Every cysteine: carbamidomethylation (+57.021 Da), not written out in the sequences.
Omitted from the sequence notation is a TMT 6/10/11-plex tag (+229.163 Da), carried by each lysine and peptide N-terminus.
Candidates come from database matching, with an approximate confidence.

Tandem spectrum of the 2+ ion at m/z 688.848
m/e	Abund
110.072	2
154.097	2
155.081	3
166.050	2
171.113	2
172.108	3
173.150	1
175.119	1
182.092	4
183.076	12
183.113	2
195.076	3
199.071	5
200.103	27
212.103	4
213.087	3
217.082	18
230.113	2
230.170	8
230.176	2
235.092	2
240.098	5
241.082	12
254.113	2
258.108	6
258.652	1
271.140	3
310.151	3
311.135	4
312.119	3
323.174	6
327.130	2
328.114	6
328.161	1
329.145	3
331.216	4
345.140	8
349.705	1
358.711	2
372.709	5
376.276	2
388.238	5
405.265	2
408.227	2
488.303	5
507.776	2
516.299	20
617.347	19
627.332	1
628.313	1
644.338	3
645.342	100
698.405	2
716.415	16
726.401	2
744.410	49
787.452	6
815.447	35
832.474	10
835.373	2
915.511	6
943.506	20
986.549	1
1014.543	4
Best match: TGQEVAQAQES (confidence 99%)
PTMs: only the fixed ones; Chemical formula: C53[13C]4H94N15[15N]O23; Calculated mass: 1375.6782 Da; Share of listed intensity explained: 77%; Bond coverage: 9 of 10; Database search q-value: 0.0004; From protein: Protein FAM107B (FAM107B, Q9H098); Precursor neutral mass: 1375.681 Da; Residues whose order the peaks leave open: E10-S11
Ion assignments:
y2 235.092
b1 331.216
b2 388.238
b3 516.299
b4 645.342
b5 744.410
b6 815.447
b7 943.506
b8 1014.543
y2-H2O 217.082
y3-H2O 345.140
b4-H2O 627.332
b4-NH3 628.313
b5-H2O 726.401
a3 488.303
a4 617.347
a5 716.415
a6 787.452
a7 915.511
a8 986.549
internal VA 171.113
internal AQ-CO 172.108
internal AQ 200.103
internal QE-CO 230.113
internal QE-H2O 240.098
internal QE 258.108
internal AQA 271.140
internal AQE-H2O 311.135
internal QAQ 328.161
internal AQE 329.145
intact tag 230.170

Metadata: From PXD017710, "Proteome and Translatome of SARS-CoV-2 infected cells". Sample: Homo sapiens. Conditions of this sample: run type: fraction series; material: cells; fraction: 1. The protein sample was treated with trypsin for digestion. Spectra from Q Exactive HF, fragmentation method HCD.